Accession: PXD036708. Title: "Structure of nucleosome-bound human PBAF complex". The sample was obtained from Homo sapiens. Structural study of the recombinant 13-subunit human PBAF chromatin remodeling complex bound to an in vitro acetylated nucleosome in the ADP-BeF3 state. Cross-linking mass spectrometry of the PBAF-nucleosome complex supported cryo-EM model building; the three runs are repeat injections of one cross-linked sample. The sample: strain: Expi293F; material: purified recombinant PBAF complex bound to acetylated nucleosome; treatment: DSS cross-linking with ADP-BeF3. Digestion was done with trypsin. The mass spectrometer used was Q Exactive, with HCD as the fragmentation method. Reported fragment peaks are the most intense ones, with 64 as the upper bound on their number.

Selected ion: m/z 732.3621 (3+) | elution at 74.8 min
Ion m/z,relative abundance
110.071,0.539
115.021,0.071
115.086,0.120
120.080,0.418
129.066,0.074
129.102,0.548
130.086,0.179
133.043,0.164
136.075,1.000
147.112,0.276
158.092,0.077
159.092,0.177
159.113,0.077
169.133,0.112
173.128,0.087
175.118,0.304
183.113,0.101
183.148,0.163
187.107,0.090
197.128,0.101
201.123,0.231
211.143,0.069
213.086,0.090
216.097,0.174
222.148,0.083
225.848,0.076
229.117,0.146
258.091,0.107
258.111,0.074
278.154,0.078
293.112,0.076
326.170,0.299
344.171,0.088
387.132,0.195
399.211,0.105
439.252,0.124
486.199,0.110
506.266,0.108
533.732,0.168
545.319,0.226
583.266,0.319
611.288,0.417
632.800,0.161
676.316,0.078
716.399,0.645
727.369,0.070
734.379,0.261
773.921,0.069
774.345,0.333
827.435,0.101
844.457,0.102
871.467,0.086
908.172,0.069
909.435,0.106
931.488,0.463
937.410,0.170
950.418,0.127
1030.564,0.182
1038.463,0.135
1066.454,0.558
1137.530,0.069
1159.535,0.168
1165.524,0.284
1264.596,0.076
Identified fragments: 147.11 (y1), 278.15 (y2), 506.27 (y4), 716.40 (y6), 844.46 (y7), 931.49 (y8), 1030.56 (y9), 399.21 (b3), 611.29 (b5), 774.35 (b6), 937.41 (b7), 1066.45 (b8), 533.73 (b8²⁺), 1165.52 (b9), 583.27 (b9²⁺), 1264.60 (b10), 632.80 (b10²⁺), 676.32 (b11²⁺), 129.10 (y1-H2O), 130.09 (y1-NH3), 827.44 (y7-NH3), 1038.46 (a8), 1137.53 (a9), 159.11 (int(VS-CO)), 183.15 (int(PI-CO)), 187.11 (int(VS)), 201.12 (int(EV-CO)), 211.14 (int(PI)), 213.09 (int(PD)), 216.10 (int(SQ)), 229.12 (int(EV)), 293.11 (int(YE)), 326.17 (int(PID)), 439.25 (int(PIDL)), 136.08 (immonium Y)
Shortlist: {"RNQPDYYEVVSQPIDLMK": 0.99}
Modifications: none | Theoretical neutral mass: 2194.0729 Da | Precursor mass error: -3.8 ppm | Explained intensity: 66% | Cleavages seen: 12 of 17 | Protein: Protein polybromo-1 (PBRM1, Q86U86) | Order not shown by the fragments: R1-Q3, P4-D5, P13-I14, D15-L16